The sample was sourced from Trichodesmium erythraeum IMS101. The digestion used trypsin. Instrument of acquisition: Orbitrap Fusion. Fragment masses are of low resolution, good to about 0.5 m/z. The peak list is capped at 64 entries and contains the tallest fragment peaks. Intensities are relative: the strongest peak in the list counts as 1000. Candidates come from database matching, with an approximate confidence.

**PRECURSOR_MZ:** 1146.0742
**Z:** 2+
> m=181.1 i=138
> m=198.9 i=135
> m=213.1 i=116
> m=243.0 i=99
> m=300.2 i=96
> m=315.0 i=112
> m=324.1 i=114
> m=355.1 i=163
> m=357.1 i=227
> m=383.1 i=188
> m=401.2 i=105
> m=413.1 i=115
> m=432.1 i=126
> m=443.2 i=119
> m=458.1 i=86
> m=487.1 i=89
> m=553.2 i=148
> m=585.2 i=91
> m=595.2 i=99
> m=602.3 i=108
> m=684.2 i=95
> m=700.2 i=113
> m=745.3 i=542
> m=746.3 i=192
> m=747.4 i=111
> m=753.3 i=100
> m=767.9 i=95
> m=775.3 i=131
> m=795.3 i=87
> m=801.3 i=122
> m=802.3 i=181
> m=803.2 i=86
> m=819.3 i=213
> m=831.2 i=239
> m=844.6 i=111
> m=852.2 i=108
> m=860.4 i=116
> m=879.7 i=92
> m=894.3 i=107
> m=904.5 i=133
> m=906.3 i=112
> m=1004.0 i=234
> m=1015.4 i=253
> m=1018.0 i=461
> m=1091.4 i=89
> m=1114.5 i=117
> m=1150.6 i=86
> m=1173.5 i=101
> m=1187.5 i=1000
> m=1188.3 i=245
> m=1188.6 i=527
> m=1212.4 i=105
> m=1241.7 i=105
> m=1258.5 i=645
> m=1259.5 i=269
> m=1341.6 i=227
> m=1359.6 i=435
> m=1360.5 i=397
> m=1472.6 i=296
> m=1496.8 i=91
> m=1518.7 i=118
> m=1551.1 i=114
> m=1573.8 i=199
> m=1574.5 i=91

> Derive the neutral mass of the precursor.
2290.134 Da, where the mass equals 2 times (m/z − 1.00728).

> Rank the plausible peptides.
TPTTTSETLTAPETDTLVWAR
Confidence in the match: 0.99

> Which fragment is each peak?
y10 1187.5, y11 1258.5, y6 745.3, y12 1359.6, y12 isotope 1360.5, y13 1472.6, y11 isotope 1259.5, b10-18 1015.4, y10 isotope 1188.3, b8 819.3, y14 1573.8, y6 isotope 746.3, b4-18 383.1, b2 198.9, y3 432.1, b8-18 801.3, y7 860.4, b7-18 700.2, b4 401.2, a12 1173.5

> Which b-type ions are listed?
b2, b4 and b8.

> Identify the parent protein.
Extracellular solute-binding protein, family 5 (Tery_1920, Q113Z9), residues 38 to 58.